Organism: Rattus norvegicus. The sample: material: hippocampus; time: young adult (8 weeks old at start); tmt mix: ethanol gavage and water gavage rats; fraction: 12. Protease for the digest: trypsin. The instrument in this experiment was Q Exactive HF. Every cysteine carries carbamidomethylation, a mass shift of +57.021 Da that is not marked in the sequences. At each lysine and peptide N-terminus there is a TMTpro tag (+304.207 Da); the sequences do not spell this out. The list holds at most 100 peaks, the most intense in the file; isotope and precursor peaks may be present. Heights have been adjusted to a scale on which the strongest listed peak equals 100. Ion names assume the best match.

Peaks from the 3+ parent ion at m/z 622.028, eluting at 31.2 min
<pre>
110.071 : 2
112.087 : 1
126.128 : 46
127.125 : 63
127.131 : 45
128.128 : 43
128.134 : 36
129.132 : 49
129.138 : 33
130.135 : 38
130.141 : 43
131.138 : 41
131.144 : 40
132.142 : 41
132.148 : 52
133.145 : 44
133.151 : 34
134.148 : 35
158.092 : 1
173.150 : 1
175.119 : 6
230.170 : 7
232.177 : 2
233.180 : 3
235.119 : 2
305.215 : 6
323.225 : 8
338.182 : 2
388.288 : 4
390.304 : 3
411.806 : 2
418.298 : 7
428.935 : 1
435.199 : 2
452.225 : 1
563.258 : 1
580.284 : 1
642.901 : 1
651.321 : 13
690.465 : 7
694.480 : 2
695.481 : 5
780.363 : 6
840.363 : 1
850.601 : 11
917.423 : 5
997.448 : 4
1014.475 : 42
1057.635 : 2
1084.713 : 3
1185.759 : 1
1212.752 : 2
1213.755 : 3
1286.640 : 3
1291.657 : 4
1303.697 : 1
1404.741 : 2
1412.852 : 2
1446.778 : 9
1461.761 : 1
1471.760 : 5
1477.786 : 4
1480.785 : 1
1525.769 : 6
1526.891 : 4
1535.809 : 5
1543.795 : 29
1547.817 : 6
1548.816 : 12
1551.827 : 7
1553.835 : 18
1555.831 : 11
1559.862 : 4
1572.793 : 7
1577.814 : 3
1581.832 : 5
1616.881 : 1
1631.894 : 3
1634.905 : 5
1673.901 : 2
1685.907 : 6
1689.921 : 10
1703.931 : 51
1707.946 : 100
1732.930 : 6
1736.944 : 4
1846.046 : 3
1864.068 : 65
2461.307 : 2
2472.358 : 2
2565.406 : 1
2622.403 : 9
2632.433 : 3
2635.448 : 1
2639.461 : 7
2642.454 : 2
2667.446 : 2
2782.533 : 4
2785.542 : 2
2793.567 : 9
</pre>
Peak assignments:
175.12,y(1) +R
338.18,y(2) +Y
452.23,y(3) +N
580.28,y(4) +Q
651.32,y(5) +A
780.36,y(6) +E
917.42,y(7) +H
1014.48,y(8) +P
1446.78,y(9) +K
418.30,b(1) +L
850.60,b(2) +K
1084.71,b(4) +PH
1213.76,b(5) +E
642.90,b(6)++ +A
1412.85,b(7) +Q
1526.89,b(8) +N
158.09,y(1)-NH3
435.20,y(3)-NH3
563.26,y(4)-NH3
997.45,y(8)-NH3
390.30,a(1)
1185.76,a(5)
1864.07,p
110.07,imm H
112.09,imm R-NH3
305.22,intact tag
126.13,reporter ion
127.13,reporter ion
127.13,reporter ion
128.13,reporter ion
128.13,reporter ion
129.13,reporter ion
129.14,reporter ion
130.14,reporter ion
130.14,reporter ion
131.14,reporter ion
131.14,reporter ion
132.14,reporter ion
132.15,reporter ion
133.15,reporter ion
133.15,reporter ion
134.15,reporter ion
First choice: LKPHEAQNYR (0.99)
Modified residues: only the fixed ones
Explained intensity: 68%
Bond coverage: 9 of 9
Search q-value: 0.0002
Neutral mass: 1863.062 Da